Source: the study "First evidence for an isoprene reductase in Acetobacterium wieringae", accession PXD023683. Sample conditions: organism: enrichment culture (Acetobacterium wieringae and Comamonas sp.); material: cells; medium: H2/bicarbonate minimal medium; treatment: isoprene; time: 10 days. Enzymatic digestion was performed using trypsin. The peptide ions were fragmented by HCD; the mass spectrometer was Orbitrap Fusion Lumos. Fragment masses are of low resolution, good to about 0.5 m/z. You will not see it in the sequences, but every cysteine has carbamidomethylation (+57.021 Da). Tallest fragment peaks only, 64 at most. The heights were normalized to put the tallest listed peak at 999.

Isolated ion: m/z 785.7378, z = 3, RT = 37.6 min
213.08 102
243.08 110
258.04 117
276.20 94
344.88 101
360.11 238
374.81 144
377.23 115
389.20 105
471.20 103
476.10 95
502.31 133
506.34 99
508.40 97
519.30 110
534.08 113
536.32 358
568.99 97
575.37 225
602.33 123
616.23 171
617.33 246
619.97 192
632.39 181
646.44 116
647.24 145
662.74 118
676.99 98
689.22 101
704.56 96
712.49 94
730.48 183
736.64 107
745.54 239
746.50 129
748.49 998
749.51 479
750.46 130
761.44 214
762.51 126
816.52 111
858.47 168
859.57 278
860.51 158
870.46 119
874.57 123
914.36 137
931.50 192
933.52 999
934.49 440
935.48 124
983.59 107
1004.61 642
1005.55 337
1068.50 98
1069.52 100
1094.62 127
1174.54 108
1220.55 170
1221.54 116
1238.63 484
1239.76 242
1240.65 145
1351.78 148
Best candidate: GLPNHLIADYSGLAGQPDFLEK - almost certain, 99%
Modifications: none
Calculated monoisotopic mass: 2354.1907 Da
Precursor mass error: +0.4 ppm
Bond coverage: 14 of 21
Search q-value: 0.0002
Measured neutral mass: 2354.192 Da
Fragment ions:
  276.20 y2
  374.81 y6++
  389.20 y3
  502.31 b5-NH3
  519.30 b5
  536.32 y4
  619.97 b12++
  632.39 b6
  745.54 b7
  746.50 b7 isotope
  748.49 y6
  749.51 y6 isotope
  816.52 b8
  858.47 y7-H2O
  931.50 b9
  933.52 y8
  934.49 y8 isotope
  1004.61 y9
  1005.55 y9 isotope
  1094.62 b10
  1174.54 y11
  1238.63 b12
  1239.76 b12 isotope
  1351.78 b13